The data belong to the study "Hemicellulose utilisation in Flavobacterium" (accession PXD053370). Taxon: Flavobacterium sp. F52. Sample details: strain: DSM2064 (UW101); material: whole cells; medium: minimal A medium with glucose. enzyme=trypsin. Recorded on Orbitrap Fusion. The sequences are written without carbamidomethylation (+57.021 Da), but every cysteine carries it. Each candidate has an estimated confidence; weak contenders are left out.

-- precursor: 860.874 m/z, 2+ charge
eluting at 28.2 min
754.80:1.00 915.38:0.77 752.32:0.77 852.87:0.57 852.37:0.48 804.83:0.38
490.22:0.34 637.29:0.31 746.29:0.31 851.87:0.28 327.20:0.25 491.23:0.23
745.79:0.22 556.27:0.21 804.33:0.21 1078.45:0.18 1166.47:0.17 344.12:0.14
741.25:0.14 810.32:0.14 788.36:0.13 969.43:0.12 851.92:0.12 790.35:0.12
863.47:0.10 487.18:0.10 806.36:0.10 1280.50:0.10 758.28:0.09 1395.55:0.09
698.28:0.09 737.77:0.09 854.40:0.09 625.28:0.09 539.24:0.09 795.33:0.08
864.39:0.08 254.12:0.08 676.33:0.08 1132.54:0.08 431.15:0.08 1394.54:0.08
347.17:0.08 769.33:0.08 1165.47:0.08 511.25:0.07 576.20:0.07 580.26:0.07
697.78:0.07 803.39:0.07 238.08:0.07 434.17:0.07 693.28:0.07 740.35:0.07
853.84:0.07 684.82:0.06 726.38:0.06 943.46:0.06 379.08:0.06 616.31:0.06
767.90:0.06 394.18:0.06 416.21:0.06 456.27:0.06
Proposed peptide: IVNGGDSYYDFGEER, almost certain, 99%
Formula: C75H105N19O28
Share of listed intensity explained: 68%
Cleavages seen: 10 of 14
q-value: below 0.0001
Precursor neutral mass: 1719.733 Da
Peak identities:
490.22: y4
637.29: y5
752.32: y6
915.38: y7
1078.45: y8
1165.47: y9
1280.50: y10
1394.54: y12
697.78: y12++
754.80: y13++
804.33: y14++
327.20: b3
556.27: b6
806.36: b8
969.43: b9
745.79: y13-H2O++
746.29: y13-NH3++
795.33: y14-H2O++
539.24: b6-NH3
788.36: b8-H2O
851.87: prec-H2O++
852.37: prec-NH3++
698.28: y12++ M+1
804.83: y14++ M+1
852.87: prec-NH3++ M+1
1395.55: y12 M+1